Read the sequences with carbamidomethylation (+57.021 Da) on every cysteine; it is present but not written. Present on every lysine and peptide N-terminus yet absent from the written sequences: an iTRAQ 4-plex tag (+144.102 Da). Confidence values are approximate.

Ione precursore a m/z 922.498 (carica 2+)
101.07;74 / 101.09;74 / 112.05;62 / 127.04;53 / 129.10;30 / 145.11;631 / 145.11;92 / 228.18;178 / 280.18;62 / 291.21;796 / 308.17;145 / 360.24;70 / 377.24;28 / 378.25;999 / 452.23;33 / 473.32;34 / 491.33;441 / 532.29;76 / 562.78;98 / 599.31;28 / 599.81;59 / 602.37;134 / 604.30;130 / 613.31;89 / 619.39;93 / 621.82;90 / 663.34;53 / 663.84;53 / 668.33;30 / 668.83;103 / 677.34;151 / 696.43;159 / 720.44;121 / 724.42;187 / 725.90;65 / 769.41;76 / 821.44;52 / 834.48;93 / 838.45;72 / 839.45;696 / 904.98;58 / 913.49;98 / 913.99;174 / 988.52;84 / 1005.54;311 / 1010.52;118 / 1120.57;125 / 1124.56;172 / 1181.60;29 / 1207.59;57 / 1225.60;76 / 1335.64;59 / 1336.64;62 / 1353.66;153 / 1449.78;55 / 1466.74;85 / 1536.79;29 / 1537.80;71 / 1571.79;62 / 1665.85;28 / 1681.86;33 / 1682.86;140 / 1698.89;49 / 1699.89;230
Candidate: YSGKDGNNTQLSK [secure, 99%]
Molecular formula: C70[13C]9H130N21[15N]3O26 | Calculated monoisotopic mass: 1842.9801 Da | Matched intensity: 79% | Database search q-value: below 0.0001 | Species: Mus musculus | Observed mass: 1842.981 Da
Interpreted peaks: {"y1": 291.21, "y2": 378.25, "y3": 491.33, "y4": 619.39, "y5": 720.44, "y6": 834.48, "y8": 1005.54, "y9": 1120.57, "b1": 308.17, "b3": 452.23, "b4": 724.42, "b5": 839.45, "b7": 1010.52, "b8": 1124.56, "b8++": 562.78, "b9": 1225.60, "b9++": 613.31, "b10": 1353.66, "b10++": 677.34, "b11": 1466.74, "y2-H2O": 360.24, "y3-H2O": 473.32, "y4-NH3": 602.37, "y8-NH3": 988.52, "b5-H2O": 821.44, "b9-H2O": 1207.59, "b9-H2O++": 604.30, "b10-H2O": 1335.64, "b10-NH3": 1336.64, "b10-H2O++": 668.33, "a1": 280.18, "a4": 696.43, "prec-H2O++": 913.49, "prec-NH3++": 913.99, "internal-SGKD": 532.29, "imm. Q": 101.07, "tag ion": 145.11}

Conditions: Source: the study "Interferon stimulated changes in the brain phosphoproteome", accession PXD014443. Species sampled: Mus musculus. Sample conditions: material: primary astrocytes; extract: singly phosphorylated peptides; fraction: 2. enzyme=trypsin. MS used: Q Exactive.